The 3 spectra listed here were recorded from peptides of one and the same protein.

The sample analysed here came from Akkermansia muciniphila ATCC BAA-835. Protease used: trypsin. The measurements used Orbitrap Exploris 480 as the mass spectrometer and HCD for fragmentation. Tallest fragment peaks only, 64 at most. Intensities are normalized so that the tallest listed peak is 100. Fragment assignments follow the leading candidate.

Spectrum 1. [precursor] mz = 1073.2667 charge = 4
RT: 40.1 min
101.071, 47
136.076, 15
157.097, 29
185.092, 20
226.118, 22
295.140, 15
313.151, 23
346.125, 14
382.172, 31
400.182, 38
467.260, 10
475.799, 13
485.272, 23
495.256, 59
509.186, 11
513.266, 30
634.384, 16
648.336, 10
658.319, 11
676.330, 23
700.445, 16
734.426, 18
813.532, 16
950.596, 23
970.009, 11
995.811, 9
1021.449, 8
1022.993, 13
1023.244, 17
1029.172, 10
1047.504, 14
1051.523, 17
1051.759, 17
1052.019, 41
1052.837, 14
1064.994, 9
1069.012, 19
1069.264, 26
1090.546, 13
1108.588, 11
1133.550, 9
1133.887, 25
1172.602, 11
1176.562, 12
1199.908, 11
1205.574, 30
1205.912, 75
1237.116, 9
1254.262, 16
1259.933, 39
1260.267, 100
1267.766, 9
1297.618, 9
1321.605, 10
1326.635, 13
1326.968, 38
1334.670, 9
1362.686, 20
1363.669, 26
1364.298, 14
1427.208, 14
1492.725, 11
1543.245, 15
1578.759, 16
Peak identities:
101.071	Q immonium
136.076	Y immonium
157.097	a2
185.092	b2
226.118	int. PQ
295.140	b3-H2O
313.151	b3
346.125	int. SEE
382.172	b4-H2O
400.182	b4
475.799	y8 2+
485.272	a5
495.256	b5-H2O
509.186	int. YSEE
513.266	b5
634.384	y11 2+
648.336	a6
658.319	b6-H2O
676.330	b6
700.445	y6
734.426	y13 2+
813.532	y7
950.596	y8
970.009	y17 2+
1021.449	b9
1029.172	y27 3+
1052.837	y28 3+
1069.012	parent-NH3 4+
1069.264	parent-NH3 4+ isotope
1090.546	y29 3+
1133.550	y30 3+
1133.887	y30 3+ isotope
1172.602	y20 2+
1176.562	y31 3+
1205.574	b11
1237.116	y21 2+
1259.933	y33 3+
1260.267	y33 3+ isotope
1267.766	y11
1297.618	y34 3+
1326.635	y35 3+
1326.968	y35 3+ isotope
1362.686	y24 2+
1427.208	y25 2+
1492.725	y26 2+
1543.245	y27 2+
1578.759	y28 2+
Peptide: SPQSLYSEEIATMEGGHEELYNQNDAEGFIHLNGLRLK
Posterior probability: 99%

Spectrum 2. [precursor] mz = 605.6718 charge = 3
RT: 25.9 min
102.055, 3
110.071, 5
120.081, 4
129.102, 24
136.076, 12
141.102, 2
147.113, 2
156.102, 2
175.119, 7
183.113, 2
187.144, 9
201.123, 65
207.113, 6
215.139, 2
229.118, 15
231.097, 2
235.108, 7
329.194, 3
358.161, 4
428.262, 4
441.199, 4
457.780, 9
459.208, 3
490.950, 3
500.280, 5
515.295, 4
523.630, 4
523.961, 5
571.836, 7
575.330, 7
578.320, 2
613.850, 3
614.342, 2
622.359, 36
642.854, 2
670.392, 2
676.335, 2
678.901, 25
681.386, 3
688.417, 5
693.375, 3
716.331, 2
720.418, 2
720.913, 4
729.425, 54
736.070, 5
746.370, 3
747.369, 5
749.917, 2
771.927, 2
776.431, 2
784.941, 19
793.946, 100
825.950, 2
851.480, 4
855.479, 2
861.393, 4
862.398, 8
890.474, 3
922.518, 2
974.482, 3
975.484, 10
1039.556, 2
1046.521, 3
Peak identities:
102.055	E immonium
175.119	y1
201.123	a2
229.118	b2
231.097	int. ET
358.161	b3
441.199	b4-H2O
457.780	y7 2+
459.208	b4
515.295	y8 2+
571.836	y9 2+
613.850	y10-NH3 2+
622.359	y10 2+
670.392	y11-NH3 2+
678.901	y11 2+
720.418	y12-H2O 2+
720.913	y12-NH3 2+
729.425	y12 2+
784.941	y13-H2O 2+
793.946	y13 2+
Peptide: DIETITIDREVQKVR
Posterior probability: 99%
Likely interfering peptide: TLKNAIEHNRLAHAYLFVGPR [z=4] - b2 215.139, y3 329.194, y4 428.262, y5 575.330, y6 688.417, y7 851.480, y8 922.518

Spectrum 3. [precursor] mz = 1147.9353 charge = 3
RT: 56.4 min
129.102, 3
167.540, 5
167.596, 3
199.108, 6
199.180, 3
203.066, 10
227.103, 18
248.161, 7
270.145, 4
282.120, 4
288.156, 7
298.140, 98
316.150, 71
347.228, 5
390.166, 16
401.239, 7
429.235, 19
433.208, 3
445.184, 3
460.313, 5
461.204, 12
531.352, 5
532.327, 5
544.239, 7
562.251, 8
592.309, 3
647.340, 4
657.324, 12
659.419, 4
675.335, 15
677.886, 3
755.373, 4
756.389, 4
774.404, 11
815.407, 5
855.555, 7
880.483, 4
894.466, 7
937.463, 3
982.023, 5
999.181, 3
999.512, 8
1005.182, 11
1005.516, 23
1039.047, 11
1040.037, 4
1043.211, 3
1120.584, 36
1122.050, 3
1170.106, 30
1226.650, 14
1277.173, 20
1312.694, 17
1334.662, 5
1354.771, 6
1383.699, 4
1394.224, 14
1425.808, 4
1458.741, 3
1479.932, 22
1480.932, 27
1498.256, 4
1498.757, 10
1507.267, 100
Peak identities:
129.102	y1-H2O
199.108	int. PE-CO
203.066	b2
227.103	int. PE
248.161	y2
288.156	a3
298.140	b3-H2O
316.150	b3
347.228	y3
390.166	int. PEY
401.239	a4
429.235	b4
460.313	y4
461.204	int. PEYA
531.352	y5
562.251	int. PEYAT
659.419	y6
675.335	int. PEYATL
677.886	y12 2+
982.023	y17 2+
1039.047	y18 2+
1120.584	y19 2+
1170.106	y20 2+
1226.650	y21 2+
1277.173	y22 2+
1312.694	y23 2+
1354.771	y12
1394.224	y24 2+
1425.808	y13
1458.741	y25 2+
1498.256	y26-H2O 2+
1498.757	y26-NH3 2+
1507.267	y26 2+
Peptide: DSLIPEYATLVYNGFWFAPEREAIQALVTK
Posterior probability: 99%

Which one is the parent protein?
Argininosuccinate synthase (argG, B2UP27).

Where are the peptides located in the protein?
DIETITIDREVQKVR (313-327), DSLIPEYATLVYNGFWFAPEREAIQALVTK (328-357), SPQSLYSEEIATMEGGHEELYNQNDAEGFIHLNGLRLK (382-419).

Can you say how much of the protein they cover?
Covered residues: 83/430 (19%).